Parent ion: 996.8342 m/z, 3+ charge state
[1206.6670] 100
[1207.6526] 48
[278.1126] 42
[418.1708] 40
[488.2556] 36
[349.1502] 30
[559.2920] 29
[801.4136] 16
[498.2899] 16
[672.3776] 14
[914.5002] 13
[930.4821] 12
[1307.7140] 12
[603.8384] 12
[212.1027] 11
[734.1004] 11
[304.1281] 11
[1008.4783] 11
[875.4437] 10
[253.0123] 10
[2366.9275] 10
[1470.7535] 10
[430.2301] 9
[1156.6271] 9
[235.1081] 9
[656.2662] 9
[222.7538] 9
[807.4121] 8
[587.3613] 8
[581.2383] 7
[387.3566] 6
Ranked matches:
1. [Carbamyl]-AYASYGFTTVTELAYTPNPPVDEIVVK 40%
Observed mass: 2987.481 Da
Fragment ions:
212.1027  internal PN
235.1081  internal YA
278.1126  b2
349.1502  b3
418.1708  b4-H2O
498.2899  y9++
581.2383  b5-H2O
603.8384  y11++
656.2662  b6
1206.6670  y11
1307.7140  y12

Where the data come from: This sample is of Nematostella vectensis origin. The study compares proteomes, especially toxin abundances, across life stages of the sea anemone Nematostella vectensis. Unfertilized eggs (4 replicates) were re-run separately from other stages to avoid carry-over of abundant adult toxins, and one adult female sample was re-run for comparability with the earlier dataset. Proteolytic enzyme: trypsin. Precursors were fragmented using HCD; instrument: Q Exactive.